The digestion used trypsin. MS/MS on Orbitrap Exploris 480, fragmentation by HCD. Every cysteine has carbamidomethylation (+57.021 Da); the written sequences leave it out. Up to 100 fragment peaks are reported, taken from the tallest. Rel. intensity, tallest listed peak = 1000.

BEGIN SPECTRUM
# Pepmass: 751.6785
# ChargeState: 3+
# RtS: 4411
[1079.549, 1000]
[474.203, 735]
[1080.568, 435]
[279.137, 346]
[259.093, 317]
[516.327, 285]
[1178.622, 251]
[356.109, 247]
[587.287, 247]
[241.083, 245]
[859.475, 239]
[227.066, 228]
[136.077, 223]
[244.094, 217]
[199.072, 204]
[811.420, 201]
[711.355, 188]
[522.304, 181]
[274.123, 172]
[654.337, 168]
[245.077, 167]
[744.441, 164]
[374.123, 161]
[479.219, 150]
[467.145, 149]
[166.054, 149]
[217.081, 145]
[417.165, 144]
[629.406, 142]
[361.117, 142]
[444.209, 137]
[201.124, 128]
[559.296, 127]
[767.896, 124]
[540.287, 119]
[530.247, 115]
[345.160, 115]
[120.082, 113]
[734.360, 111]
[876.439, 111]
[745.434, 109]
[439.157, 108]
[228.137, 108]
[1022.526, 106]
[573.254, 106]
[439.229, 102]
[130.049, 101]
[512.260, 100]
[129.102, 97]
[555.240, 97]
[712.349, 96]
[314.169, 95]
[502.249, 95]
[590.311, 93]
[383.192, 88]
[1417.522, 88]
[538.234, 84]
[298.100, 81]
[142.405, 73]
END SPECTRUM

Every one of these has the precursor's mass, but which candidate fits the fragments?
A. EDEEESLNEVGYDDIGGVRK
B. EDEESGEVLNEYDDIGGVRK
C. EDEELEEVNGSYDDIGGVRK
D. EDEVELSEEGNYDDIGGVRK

A fits best.

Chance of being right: 0.99
Annotated peaks: y10+ (1079.549), y5+ (516.327), y11+ (1178.622), b3-H2O+ (356.109), y8+ (859.475), b2-H2O+ (227.066), imm(Y) (136.077), y15++ (811.420), y13++ (711.355), y12++ (654.337), b2+ (245.077), y7+ (744.441), b3+ (374.123), a2+ (217.081), y6+ (629.406), internal ESLN (444.209), y14++ (767.896), y10++ (540.287), internal IGG (228.137), y9+ (1022.526), y1-H2O+ (129.102)